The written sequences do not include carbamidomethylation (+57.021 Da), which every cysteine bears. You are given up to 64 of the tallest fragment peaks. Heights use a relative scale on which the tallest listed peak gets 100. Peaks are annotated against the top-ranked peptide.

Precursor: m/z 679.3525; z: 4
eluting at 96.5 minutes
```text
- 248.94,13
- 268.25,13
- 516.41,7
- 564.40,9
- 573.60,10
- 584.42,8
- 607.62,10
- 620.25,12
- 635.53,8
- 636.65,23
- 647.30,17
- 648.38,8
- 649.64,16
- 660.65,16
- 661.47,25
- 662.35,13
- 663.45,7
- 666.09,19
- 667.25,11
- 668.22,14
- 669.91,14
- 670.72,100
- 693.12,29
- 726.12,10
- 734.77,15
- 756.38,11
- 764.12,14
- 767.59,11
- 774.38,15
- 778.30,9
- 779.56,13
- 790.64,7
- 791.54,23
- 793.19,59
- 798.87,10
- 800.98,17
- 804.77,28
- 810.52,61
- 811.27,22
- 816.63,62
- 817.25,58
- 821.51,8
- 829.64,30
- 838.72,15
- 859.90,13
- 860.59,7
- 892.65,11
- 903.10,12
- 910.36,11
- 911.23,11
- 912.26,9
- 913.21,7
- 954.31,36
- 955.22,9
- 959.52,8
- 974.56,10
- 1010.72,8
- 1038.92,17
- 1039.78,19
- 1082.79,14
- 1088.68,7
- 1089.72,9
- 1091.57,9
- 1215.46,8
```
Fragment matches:
* 268.25 = y2 +IK(+8)
* 779.56 = y6
* 892.65 = y7 +L
* 584.42 = y10++ +AGF
* 670.72 = y12++ +TA
* 734.77 = y13++ +E
* 791.54 = y14++ +L
* 859.90 = y15++ +H
* 910.36 = y16++ +T
* 607.62 = y16+++
* 954.31 = y17++ +S
* 636.65 = y17+++
* 1010.72 = y18++ +I
* 1038.92 = y19++ +G
* 1088.68 = y20++ +V
* 793.19 = y22+++ +SN
* 817.25 = y23+++ +A
* 774.38 = b15++
* 838.72 = b17++ +AG
* 1091.57 = b21++
* 816.63 = b23+++ +K(+8)E
* 516.41 = y4-NH3
* 800.98 = b16-H2O++
* 829.64 = b17-H2O++
* 903.10 = b18-H2O++
* 959.52 = b19-H2O++
* 620.25 = b6-H2O or y11++
* 726.12 = y13-H2O++ or y20+++
Candidate peptides:
#1 EHASNVGISTHLETAAGFLMDK(+8)EIK(+8)	99%
Precursor mass error: +3.4 ppm | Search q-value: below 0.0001 | Protein: Phosphoglycerate kinase (pgk, A6QF82) | Protein positions: 157-181 | Species: Staphylococcus aureus | Measured neutral mass: 2713.381 Da

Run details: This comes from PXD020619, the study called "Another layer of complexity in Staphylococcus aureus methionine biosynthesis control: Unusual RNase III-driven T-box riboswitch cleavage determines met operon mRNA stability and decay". Material from Staphylococcus aureus subsp. aureus str. Newman was analysed. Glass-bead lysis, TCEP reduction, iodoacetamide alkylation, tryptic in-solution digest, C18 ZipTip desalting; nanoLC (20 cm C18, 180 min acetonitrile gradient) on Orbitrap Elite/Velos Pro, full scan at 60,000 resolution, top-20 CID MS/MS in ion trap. Digestion enzyme: trypsin. Fragmented using CID. The fragment scans are low resolution (about ±0.5 m/z).